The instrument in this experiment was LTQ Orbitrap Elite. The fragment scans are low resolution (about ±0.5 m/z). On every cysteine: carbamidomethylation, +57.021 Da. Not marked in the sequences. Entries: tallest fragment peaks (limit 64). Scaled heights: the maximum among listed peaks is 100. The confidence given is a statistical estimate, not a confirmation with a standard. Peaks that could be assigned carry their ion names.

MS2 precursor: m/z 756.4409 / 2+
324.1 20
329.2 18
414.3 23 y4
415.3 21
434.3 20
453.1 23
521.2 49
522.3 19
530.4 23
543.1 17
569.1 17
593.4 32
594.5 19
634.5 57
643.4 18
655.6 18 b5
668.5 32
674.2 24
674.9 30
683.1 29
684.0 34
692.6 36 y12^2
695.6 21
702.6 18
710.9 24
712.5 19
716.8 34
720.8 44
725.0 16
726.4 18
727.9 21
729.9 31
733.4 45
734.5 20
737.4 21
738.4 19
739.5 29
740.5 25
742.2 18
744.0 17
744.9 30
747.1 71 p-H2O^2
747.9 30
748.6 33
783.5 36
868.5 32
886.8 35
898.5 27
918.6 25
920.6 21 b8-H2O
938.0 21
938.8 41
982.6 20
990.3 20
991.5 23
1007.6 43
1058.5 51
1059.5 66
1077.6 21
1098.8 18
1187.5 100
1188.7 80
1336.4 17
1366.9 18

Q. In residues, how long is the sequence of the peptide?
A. 13 residues in total.

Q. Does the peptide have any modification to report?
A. No reportable modification.

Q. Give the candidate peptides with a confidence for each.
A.
* KLRQELGICPAVK: 0.95

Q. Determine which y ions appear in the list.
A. y4 and y12.

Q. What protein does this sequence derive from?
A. Multifunctional protein CAD (Cad, B2RQC6), residues 889 to 901.

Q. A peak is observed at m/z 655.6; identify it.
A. mz=655.6; ion=b5; description=the first 5 residues (KLRQE), charge 1+

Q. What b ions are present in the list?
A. b5.